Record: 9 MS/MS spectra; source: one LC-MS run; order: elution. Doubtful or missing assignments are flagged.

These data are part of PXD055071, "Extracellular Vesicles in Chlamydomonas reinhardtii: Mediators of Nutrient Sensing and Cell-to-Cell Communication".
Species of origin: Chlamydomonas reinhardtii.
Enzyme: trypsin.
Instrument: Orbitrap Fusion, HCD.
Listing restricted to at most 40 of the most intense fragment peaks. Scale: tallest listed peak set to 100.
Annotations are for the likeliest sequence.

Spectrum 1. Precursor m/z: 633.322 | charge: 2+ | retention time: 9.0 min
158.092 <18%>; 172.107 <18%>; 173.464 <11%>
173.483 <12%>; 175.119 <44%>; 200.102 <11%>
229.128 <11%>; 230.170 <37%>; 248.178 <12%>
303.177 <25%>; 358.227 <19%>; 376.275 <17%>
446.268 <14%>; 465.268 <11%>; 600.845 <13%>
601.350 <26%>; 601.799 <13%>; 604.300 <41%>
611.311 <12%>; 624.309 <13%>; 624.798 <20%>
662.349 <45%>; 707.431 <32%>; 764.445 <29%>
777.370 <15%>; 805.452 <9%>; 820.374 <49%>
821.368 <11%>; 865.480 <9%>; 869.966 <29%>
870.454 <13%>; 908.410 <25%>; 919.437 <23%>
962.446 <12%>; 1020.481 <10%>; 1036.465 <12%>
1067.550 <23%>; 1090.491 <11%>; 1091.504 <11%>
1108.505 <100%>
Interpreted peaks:
* 175.119 = y(1) +R
* 446.268 = y(4) +VTA
* 662.349 = y(6) +SE
* 777.370 = y(7) +D
* 908.410 = y(8) +M
* 358.227 = b(1) +(tmt)-Q
* 604.300 = b(3) +MD
* 820.374 = b(5) +SE
* 919.437 = b(6) +V
* 1020.481 = b(7) +T
* 1091.504 = b(8) +A
* 158.092 = y(1)-NH3
* 229.128 = y(2)-NH3
* 624.309 = prec-H2O++
* 624.798 = prec-NH3++
* 230.170 = tag ion
Ranked matches:
* (tmt)-QMDSEVTAR, probability 95%
Formula: C48[13C]4H89N14[15N]O19S
Calculated monoisotopic mass: 1264.6284 Da
Source protein: V-type proton ATPase subunit a (CHLRE_09g402500v5, A8J1K0)
Protein's organism: Chlamydomonas reinhardtii
Measured neutral mass: 1264.629 Da

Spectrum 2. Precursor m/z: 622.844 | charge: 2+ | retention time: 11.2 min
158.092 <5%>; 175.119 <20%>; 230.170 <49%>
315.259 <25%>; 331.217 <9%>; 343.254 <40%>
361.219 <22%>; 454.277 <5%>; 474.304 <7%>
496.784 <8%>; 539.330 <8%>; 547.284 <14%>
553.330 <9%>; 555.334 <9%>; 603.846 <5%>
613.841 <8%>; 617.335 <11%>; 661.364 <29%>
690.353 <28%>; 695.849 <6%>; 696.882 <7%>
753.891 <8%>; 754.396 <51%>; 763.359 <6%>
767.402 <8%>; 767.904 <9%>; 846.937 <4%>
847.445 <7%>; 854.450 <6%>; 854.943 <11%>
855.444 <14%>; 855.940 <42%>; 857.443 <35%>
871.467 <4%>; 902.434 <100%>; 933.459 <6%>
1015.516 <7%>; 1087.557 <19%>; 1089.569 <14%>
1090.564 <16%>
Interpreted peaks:
* 175.119 = y(1) +R
* 690.353 = y(8)
* 902.434 = y(10) +PD
* 343.254 = b(1) +(tmt)-I
* 555.334 = b(3) +PD
* 871.467 = b(7)
* 158.092 = y(1)-NH3
* 315.259 = a(1)
* 613.841 = prec-H2O++
* 230.170 = tag ion
Ranked matches:
* (tmt)-IPDSSAAAAGR, probability 70%
Measured neutral mass: 1243.673 Da

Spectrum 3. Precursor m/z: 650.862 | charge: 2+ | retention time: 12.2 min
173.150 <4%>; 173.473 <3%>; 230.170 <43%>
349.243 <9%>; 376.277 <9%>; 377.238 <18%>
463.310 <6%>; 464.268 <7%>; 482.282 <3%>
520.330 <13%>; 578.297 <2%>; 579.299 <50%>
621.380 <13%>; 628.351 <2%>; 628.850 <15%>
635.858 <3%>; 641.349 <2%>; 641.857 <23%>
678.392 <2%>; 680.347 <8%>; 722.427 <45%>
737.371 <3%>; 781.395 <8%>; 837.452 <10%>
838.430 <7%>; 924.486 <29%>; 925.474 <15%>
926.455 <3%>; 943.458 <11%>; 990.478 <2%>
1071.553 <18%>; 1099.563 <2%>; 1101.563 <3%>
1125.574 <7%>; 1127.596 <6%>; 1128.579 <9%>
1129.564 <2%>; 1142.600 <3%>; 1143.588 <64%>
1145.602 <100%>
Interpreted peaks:
* 376.277 = y(1) +K(tmt)
* 463.310 = y(2) +S
* 520.330 = y(3) +G
* 621.380 = y(4) +T
* 722.427 = y(5) +T
* 837.452 = y(6) +D
* 924.486 = y(7) +S
* 377.238 = b(1) +(tmt)-F
* 464.268 = b(2) +S
* 579.299 = b(3) +D
* 680.347 = b(4) +T
* 781.395 = b(5) +T
* 349.243 = a(1)
* 641.857 = prec-H2O++
* 230.170 = tag ion
Ranked matches:
* (tmt)-FSDTTGSK(tmt), probability 99%
Formula: C51[13C]8H95N11[15N]2O19
Calculated monoisotopic mass: 1299.7076 Da
Source protein: Chitinase (CHLRE_10g458350v5, A0A2K3DBP7)
Protein's organism: Chlamydomonas reinhardtii
Measured neutral mass: 1299.709 Da

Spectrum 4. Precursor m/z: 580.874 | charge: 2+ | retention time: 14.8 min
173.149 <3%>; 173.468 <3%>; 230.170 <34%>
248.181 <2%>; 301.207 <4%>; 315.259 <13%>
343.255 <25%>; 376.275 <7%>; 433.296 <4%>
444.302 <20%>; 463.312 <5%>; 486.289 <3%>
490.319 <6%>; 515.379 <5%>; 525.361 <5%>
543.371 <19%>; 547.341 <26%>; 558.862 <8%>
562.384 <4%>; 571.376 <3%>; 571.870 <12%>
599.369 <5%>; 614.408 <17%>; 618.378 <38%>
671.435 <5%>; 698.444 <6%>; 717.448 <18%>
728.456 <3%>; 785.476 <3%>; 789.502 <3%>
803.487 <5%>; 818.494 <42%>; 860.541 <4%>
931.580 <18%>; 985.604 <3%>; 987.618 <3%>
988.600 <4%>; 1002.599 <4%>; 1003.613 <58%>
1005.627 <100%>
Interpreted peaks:
* 376.275 = y(1) +K(tmt)
* 433.296 = y(2) +G
* 490.319 = y(3) +G
* 547.341 = y(4) +G
* 618.378 = y(5) +A
* 717.448 = y(6) +V
* 818.494 = y(7) +T
* 343.255 = b(1) +(tmt)-L
* 444.302 = b(2) +T
* 543.371 = b(3) +V
* 614.408 = b(4) +A
* 671.435 = b(5) +G
* 728.456 = b(6) +G
* 785.476 = b(7) +G
* 525.361 = b(3)-H2O
* 315.259 = a(1)
* 515.379 = a(3)
* 571.870 = prec-H2O++
* 230.170 = tag ion
Ranked matches:
* (tmt)-LTVAGGGK(tmt), probability 99%
Formula: C46[13C]8H95N11[15N]2O14
Calculated monoisotopic mass: 1159.7331 Da
Source protein: EF-hand domain-containing protein (CHLRE_17g718900v5, A0A2K3CQ62)
Protein's organism: Chlamydomonas reinhardtii
Measured neutral mass: 1159.733 Da

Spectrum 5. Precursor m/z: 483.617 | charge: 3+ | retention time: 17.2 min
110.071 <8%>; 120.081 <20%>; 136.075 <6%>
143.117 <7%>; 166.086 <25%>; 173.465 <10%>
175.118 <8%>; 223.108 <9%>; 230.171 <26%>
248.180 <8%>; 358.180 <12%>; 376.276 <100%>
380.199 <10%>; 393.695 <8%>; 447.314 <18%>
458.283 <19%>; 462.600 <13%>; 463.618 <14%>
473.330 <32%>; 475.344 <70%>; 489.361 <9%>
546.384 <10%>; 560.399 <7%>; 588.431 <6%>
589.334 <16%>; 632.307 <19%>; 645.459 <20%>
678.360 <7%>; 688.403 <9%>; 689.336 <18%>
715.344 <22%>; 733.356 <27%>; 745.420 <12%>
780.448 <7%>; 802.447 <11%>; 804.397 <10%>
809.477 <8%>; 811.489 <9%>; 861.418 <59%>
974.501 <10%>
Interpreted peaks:
* 376.276 = y(1) +K(tmt)
* 475.344 = y(2) +V
* 588.431 = y(3) +L
* 804.397 = b(6)
* 861.418 = b(7) +G
* 974.501 = b(8) +L
* 230.171 = tag ion
Ranked matches:
* (tmt)-MMPGTGGLVK(tmt), probability 65%
Measured neutral mass: 1447.829 Da

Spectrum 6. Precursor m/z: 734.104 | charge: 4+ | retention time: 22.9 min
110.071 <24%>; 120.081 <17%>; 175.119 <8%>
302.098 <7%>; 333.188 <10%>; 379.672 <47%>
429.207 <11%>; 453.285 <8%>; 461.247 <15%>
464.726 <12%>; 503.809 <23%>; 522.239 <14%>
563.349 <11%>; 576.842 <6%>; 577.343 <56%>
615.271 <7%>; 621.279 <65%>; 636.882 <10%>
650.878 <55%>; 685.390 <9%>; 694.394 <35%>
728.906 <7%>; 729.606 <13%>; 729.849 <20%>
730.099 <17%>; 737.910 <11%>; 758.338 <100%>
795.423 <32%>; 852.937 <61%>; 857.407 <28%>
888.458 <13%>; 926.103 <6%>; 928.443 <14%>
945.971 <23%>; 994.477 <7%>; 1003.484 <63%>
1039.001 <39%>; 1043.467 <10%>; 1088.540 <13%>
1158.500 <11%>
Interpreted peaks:
* 175.119 = y(1) +R
* 333.188 = y(3) +GT
* 461.247 = y(4) +Q
* 621.279 = y(5) +C(cam)
* 758.338 = y(6) +H
* 379.672 = y(6)++
* 857.407 = y(7) +V
* 429.207 = y(7)++
* 928.443 = y(8) +A
* 464.726 = y(8)++
* 1043.467 = y(9) +D
* 522.239 = y(9)++
* 1158.500 = y(10) +D
* 615.271 = y(11)++ +A
* 453.285 = b(5)++
* 503.809 = b(6)++ +T
* 577.343 = b(7)++ +F
* 650.878 = b(8)++ +F
* 694.394 = b(9)++ +S
* 737.910 = b(10)++ +S
* 795.423 = b(11)++ +D
* 852.937 = b(12)++ +D
* 888.458 = b(13)++ +A
* 945.971 = b(14)++ +D
* 1003.484 = b(15)++ +D
* 1039.001 = b(16)++ +A
* 1088.540 = b(17)++ +V
* 685.390 = b(9)-H2O++
* 728.906 = b(10)-H2O++
* 994.477 = b(15)-H2O++
* 729.606 = prec-H2O++++
* 729.849 = prec-NH3++++
* 302.098 = internal-DDA
* 110.071 = imm H
* 120.081 = imm F
* 730.099 = prec-NH3++++ M+1
Ranked matches:
* (tmt)-GK(tmt)GGFTFFSSDDADDAVHC(cam)QGTR, probability 99%
Formula: C120[13C]8H191N33[15N]2O42S
Calculated monoisotopic mass: 2932.3816 Da
Source protein: Uncharacterized protein (CHLRE_07g321400v5, A0A2K3DJ22)
Protein's organism: Chlamydomonas reinhardtii
Measured neutral mass: 2932.387 Da

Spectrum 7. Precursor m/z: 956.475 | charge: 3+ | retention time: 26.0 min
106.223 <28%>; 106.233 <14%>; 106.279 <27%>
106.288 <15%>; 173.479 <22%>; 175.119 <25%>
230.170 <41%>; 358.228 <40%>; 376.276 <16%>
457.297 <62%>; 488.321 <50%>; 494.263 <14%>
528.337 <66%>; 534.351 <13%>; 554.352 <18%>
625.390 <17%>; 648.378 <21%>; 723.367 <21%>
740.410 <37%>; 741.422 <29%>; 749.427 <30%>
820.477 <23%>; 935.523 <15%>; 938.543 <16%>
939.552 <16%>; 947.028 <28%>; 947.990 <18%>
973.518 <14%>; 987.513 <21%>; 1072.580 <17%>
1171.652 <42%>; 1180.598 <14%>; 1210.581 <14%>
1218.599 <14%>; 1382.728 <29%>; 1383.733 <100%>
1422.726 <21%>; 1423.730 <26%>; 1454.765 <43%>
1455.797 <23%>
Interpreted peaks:
* 376.276 = y(1) +K(tmt)
* 534.351 = y(3) +SA
* 648.378 = y(4) +N
* 749.427 = y(5) +T
* 820.477 = y(6) +A
* 1180.598 = y(9) +EC(cam)A
* 1422.726 = y(11) +LE
* 554.352 = b(3) +(tmt)-NPI
* 625.390 = b(4) +A
* 987.513 = b(8)
* 1218.599 = b(10) +C(cam)A
* 230.170 = tag ion
* 1423.730 = y(11) M+1
Ranked matches:
* (tmt)-NPIASGM(ox)AC(cam)AQVLEEC(cam)AATNSAK(tmt), probability 98%
Formula: C112[13C]8H201N31[15N]2O41S3
Calculated monoisotopic mass: 2866.4029 Da
Source protein: Ion transport domain-containing protein (CHLRE_09g390578v5, A0A2K3DE40)
Protein's organism: Chlamydomonas reinhardtii
Measured neutral mass: 2866.403 Da

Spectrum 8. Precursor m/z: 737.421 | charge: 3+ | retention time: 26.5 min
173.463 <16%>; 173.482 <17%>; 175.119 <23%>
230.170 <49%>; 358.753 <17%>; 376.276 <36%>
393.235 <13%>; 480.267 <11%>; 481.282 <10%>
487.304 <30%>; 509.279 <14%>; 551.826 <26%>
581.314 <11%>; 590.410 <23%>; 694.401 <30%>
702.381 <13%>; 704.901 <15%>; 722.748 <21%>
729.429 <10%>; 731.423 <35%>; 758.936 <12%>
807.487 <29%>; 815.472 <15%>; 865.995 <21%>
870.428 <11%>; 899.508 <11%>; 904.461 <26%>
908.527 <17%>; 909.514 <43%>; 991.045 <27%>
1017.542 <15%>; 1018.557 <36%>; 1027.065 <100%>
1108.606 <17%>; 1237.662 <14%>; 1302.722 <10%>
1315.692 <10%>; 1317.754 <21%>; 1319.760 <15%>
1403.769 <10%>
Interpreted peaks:
* 175.119 = y(1) +R
* 358.753 = y(4)++ +ALK(tmt)
* 487.304 = y(6)++ +QE
* 551.826 = y(7)++ +E
* 1302.722 = y(9) +AE
* 1403.769 = y(10) +T
* 702.381 = y(10)++
* 758.936 = y(11)++ +L
* 815.472 = y(12)++ +L
* 865.995 = y(13)++ +T
* 909.514 = y(14)++ +S
* 393.235 = b(1) +(tmt)-Y
* 480.267 = b(2) +S
* 581.314 = b(3) +T
* 694.401 = b(4) +L
* 807.487 = b(5) +L
* 908.527 = b(6) +T
* 1108.606 = b(8) +AE
* 1237.662 = b(9) +E
* 731.423 = prec-H2O+++
* 230.170 = tag ion
Ranked matches:
* (tmt)-YSTLLTAEEQEALK(tmt)R, probability 99%
Formula: C92[13C]8H166N22[15N]2O31
Calculated monoisotopic mass: 2209.2360 Da
Source protein: Myosin motor domain-containing protein (CHLRE_09g416250v5, A0A2K3DG07)
Protein's organism: Chlamydomonas reinhardtii
Measured neutral mass: 2209.241 Da

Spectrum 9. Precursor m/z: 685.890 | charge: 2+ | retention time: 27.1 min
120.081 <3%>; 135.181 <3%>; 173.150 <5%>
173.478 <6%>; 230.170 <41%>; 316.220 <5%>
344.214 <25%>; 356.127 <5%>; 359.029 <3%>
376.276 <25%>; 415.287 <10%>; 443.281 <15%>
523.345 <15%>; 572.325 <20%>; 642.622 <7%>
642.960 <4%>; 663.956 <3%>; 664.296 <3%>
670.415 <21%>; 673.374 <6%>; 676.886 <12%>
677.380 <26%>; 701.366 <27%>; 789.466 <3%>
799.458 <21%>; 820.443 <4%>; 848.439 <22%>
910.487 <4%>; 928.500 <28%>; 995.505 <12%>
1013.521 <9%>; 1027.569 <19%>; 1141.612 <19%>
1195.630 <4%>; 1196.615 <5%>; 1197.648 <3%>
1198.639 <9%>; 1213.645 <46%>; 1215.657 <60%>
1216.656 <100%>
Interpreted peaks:
* 376.276 = y(1) +K(tmt)
* 523.345 = y(2) +F
* 670.415 = y(3) +F
* 799.458 = y(4) +E
* 928.500 = y(5) +E
* 1027.569 = y(6) +V
* 344.214 = b(1) +(tmt)-N
* 443.281 = b(2) +V
* 572.325 = b(3) +E
* 701.366 = b(4) +E
* 848.439 = b(5) +F
* 995.505 = b(6) +F
* 910.487 = y(5)-H2O
* 316.220 = a(1)
* 415.287 = a(2)
* 673.374 = a(4)
* 820.443 = a(5)
* 676.886 = prec-H2O++
* 677.380 = prec-NH3++
* 120.081 = imm F
* 230.170 = tag ion
Ranked matches:
* (tmt)-NVEEFFK(tmt), probability 95%
Formula: C59[13C]8H101N11[15N]2O17
Calculated monoisotopic mass: 1369.7647 Da
Source protein: Serine aminopeptidase S33 domain-containing protein (CHLRE_09g390541v5, A0A2K3DE38)
Protein's organism: Chlamydomonas reinhardtii
Measured neutral mass: 1369.765 Da